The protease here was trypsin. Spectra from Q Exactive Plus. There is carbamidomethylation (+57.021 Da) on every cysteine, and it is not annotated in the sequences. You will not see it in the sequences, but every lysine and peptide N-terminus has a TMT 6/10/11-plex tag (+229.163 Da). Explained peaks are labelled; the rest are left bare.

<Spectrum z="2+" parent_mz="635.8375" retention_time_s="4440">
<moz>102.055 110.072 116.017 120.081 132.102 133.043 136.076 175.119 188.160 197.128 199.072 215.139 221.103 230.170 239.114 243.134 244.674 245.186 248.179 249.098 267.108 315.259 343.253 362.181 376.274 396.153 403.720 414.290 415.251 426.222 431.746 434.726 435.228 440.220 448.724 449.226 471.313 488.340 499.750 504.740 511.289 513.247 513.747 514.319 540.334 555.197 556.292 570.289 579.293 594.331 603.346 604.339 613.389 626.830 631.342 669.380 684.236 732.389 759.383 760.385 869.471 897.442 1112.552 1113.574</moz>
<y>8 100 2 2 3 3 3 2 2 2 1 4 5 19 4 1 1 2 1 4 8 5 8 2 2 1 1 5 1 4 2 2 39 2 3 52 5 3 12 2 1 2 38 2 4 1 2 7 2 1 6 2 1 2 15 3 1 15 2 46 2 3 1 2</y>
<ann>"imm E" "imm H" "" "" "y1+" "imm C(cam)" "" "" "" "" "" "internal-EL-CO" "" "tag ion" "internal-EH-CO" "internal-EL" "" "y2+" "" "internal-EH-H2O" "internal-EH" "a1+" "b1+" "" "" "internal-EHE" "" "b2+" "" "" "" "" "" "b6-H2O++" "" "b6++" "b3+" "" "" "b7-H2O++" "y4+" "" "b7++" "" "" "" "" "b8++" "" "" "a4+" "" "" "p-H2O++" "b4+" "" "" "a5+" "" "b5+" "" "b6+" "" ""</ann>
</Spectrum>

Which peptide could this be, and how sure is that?
IAGCEHELL
Match confidence: 99%

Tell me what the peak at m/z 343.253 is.
mz=343.253; ion=b1+; description=the first residue (I), charge 1+